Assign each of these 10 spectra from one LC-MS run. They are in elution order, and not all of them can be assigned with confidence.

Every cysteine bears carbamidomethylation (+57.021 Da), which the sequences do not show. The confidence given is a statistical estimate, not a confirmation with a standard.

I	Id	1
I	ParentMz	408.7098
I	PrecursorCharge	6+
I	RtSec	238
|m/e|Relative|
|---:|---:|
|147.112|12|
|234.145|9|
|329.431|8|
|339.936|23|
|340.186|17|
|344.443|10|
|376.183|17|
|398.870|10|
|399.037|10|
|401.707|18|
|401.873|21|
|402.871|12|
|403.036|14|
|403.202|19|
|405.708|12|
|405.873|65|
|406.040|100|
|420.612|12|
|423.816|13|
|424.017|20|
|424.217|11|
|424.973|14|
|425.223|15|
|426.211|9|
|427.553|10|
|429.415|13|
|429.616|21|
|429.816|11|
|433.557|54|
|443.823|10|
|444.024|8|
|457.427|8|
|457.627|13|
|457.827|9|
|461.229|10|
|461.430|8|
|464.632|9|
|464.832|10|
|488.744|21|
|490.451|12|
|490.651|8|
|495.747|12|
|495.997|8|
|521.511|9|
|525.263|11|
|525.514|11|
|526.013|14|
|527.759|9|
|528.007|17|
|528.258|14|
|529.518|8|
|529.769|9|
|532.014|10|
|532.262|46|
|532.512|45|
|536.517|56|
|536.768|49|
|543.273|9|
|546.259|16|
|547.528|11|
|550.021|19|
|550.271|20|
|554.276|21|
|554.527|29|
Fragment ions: no ion series assigned
Candidate: unknown

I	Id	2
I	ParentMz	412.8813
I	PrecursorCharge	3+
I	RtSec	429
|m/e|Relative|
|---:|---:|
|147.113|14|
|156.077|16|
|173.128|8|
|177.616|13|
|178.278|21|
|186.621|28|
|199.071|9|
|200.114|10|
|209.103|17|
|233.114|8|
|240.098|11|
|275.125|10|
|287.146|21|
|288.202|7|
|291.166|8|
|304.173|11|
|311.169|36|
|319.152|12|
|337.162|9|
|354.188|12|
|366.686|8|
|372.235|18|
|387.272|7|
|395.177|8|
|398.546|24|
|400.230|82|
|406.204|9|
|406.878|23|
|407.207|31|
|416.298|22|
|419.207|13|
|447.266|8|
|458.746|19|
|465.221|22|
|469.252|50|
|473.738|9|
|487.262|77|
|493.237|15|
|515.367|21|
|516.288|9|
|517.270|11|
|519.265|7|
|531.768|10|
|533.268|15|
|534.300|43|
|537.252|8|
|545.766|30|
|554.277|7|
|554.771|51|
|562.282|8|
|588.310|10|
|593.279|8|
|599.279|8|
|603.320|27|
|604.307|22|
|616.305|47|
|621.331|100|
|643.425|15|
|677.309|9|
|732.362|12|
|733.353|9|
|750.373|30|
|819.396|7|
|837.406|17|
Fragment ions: y1 147.113; y3 291.166; y4 447.266; y7 750.373; y8 837.406; y8++ 419.207; b4 400.230; b5 487.262; b9++ 473.738; b11++ 545.766; y7-H2O 732.362; y7-NH3 733.353; y7-H2O++ 366.686; y8-H2O 819.396; b5-H2O 469.252; b9-NH3++ 465.221; b11-NH3++ 537.252; a4 372.235; parent-H2O+++ 406.878; parent-NH3+++ 407.207
Candidate: RVSGSSSERGSK
How sure: 25%
Other contenders: RVSSGSSERGSK (confidence 20%)
The order of two neighbouring residues is in doubt.
Probably mixed in: HAQQQQVIRK (3+), giving b2 209.103; b3 337.162; y3 416.298; y4 515.367; b5 593.279; y5 643.425

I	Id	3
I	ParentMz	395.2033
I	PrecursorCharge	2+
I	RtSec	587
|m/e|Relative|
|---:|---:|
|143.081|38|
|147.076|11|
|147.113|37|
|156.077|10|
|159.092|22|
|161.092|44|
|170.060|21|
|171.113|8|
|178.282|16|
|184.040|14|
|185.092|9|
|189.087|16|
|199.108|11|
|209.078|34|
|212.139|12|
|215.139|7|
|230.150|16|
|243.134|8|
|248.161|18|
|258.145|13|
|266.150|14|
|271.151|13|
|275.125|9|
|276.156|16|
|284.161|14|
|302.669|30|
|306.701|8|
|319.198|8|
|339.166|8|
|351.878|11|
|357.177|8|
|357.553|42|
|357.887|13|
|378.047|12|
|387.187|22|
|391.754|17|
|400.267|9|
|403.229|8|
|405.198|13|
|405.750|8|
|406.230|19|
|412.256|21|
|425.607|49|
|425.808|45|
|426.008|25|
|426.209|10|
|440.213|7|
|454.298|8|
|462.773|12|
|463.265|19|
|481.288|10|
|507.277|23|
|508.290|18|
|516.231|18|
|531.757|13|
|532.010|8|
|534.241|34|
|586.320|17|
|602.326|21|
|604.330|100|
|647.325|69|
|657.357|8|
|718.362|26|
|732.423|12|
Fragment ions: y1 147.113; y2 276.156; y3 405.198; y4 534.241; y5 647.325; y6 718.362; b2 143.081; y2-H2O 258.145; y3-H2O 387.187; y4-H2O 516.231
Candidate: AALEEEK
How sure: 95%
Molecular formula: C33H56N8O14
Mass error: +0.6 ppm
Backbone bonds with an ion: 6 of 6
Probably mixed in: TSSGTKPSVKPTSATK (4+), giving b2 189.087; y2 248.161; y3 319.198; y4 406.230; y5 507.277; y6 604.330; y7 732.423

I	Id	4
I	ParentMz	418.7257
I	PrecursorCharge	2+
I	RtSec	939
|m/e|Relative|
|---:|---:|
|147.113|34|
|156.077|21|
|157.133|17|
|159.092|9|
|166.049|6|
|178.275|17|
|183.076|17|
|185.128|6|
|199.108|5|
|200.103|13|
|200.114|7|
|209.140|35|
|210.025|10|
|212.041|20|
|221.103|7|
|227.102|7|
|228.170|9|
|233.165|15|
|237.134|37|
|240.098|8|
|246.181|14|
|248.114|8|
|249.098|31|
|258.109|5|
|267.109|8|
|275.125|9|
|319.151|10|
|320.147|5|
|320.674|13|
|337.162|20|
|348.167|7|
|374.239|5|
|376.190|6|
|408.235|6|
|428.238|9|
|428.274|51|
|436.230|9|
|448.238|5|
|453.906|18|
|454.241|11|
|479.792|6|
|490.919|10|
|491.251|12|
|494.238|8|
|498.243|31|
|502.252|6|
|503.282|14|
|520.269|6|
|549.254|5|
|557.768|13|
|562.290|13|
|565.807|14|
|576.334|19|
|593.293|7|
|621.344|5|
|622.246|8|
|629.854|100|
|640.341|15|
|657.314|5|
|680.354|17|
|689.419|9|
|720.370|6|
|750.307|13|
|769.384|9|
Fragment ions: no ion series assigned
Candidate: unidentified

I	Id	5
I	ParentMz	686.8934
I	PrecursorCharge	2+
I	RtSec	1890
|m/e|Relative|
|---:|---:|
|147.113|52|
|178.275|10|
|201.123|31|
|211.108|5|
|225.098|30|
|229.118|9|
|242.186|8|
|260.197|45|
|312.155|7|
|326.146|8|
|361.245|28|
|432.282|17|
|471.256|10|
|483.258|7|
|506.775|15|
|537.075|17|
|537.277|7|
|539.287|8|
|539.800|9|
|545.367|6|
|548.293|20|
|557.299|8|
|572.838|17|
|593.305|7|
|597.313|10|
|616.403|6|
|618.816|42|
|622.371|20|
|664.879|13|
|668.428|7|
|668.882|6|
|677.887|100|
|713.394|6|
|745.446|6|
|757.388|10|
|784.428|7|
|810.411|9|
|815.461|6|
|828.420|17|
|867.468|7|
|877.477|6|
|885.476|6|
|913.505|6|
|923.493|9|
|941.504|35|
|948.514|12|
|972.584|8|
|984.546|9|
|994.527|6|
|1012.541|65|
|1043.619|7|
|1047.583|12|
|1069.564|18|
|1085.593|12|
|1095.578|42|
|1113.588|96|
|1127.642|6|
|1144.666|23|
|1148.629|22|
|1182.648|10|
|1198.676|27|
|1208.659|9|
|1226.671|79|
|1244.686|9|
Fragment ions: no ion series assigned
Candidate: no peptide assigned

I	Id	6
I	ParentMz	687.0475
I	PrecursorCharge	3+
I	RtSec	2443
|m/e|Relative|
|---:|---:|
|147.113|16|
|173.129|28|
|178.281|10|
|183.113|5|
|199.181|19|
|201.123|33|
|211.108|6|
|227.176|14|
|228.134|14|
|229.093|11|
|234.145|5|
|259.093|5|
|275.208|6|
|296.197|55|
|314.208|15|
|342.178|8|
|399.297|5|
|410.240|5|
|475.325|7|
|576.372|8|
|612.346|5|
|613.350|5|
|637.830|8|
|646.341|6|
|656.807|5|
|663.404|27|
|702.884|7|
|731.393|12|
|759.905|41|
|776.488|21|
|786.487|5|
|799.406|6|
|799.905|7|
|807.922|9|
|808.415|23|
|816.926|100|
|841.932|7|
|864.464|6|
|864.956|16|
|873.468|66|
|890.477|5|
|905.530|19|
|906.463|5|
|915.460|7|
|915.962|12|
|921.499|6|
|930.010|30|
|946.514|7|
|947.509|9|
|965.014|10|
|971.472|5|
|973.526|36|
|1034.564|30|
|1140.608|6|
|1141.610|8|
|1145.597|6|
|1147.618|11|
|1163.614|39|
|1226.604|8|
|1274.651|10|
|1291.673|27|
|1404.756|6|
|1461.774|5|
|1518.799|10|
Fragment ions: y1 147.113; y2 234.145; y14 1518.799; y14++ 759.905; y15++ 816.926; y16++ 873.468; y17++ 930.010; y18++ 973.526; b2 201.123; b3 314.208; y15-H2O++ 807.922; y15-NH3++ 808.415; y16-H2O++ 864.464; y16-NH3++ 864.956; y17-NH3++ 921.499; y18-NH3++ 965.014; b2-H2O 183.113; b3-H2O 296.197; a2 173.129; int LL-CO 199.181; int LL 227.176; int LN 228.134
Candidate: ISLLNKDK[Methyl]IELDSSSPASK
How sure: 45%
Other contenders: ISLLNK[Methyl]DKIELDSSSPASK (confidence 45%)
The peaks do not settle the modification site.

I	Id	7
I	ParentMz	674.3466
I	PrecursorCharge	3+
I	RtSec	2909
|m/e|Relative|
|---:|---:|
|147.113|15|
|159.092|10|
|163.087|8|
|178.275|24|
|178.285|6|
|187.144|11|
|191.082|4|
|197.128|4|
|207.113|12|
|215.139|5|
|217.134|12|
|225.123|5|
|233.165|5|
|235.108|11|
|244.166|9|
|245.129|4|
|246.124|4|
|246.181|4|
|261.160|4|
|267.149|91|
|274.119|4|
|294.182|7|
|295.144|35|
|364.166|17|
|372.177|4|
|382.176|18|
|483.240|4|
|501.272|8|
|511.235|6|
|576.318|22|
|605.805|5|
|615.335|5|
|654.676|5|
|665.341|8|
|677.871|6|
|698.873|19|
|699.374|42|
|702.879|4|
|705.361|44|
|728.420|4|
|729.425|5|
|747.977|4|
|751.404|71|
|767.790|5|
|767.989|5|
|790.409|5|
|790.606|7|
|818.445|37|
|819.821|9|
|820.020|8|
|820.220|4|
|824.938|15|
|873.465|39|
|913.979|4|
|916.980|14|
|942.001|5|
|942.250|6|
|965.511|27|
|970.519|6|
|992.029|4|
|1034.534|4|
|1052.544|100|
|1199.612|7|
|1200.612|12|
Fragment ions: no ion series assigned
Candidate: unknown
Part of the spectrum fits: FFSFIEGCLVK (2+), giving y1 147.113; y2 246.181; b2 295.144; b3 382.176; y5 576.318; y6 705.361; y7 818.445; y8 965.511; y9 1052.544; y10 1199.612

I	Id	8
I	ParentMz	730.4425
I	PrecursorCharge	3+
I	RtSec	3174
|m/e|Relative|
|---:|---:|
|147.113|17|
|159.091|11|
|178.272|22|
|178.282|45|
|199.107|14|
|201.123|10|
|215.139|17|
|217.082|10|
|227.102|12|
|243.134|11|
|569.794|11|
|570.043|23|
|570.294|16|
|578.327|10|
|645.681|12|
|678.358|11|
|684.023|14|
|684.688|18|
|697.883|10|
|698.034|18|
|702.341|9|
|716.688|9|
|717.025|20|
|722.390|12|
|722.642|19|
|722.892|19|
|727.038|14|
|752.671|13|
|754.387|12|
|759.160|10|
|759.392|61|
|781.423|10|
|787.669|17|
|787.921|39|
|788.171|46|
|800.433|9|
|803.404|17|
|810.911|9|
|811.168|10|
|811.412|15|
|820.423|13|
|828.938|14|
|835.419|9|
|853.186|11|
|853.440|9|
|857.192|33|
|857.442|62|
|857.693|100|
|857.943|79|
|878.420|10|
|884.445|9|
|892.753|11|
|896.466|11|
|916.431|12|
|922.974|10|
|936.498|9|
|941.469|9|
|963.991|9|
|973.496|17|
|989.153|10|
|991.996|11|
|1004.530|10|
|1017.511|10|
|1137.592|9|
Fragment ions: no ion series assigned
Candidate: unknown

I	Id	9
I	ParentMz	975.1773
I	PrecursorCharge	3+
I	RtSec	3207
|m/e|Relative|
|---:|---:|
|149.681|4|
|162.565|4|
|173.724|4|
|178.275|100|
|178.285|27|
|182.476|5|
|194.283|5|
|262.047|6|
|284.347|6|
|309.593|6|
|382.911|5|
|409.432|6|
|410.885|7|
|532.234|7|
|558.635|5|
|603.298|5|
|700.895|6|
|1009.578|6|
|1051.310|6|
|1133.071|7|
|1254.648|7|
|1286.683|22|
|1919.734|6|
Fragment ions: no ion series assigned
Candidate: unknown

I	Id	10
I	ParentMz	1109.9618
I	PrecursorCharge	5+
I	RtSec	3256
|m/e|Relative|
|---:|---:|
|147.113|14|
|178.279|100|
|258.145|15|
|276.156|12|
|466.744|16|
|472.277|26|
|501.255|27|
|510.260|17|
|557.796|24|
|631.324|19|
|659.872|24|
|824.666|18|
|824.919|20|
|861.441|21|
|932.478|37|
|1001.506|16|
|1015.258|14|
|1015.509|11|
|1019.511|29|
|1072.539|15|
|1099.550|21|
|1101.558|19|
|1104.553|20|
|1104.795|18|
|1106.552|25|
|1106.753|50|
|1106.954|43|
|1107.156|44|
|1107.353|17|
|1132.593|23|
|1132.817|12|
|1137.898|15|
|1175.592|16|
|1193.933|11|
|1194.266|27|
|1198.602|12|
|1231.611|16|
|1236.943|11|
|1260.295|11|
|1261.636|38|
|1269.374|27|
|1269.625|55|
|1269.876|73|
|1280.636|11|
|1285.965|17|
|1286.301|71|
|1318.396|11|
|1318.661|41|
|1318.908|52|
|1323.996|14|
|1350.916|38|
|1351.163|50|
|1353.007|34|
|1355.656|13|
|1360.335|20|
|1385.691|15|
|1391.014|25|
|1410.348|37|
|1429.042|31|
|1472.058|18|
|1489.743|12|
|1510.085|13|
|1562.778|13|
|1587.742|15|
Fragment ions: no ion series assigned
Candidate: unidentified

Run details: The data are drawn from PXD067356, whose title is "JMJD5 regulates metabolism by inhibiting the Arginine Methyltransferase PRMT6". The study covers Homo sapiens and Mus musculus. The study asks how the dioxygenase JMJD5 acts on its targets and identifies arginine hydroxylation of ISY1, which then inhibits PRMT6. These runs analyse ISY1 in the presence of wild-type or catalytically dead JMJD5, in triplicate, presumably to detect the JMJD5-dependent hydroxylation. Recorded for this sample: genotype: JMJD5 catalytically dead mutant. The protease here was trypsin. The instrument in this experiment was Orbitrap Fusion Lumos; ions were fragmented by HCD.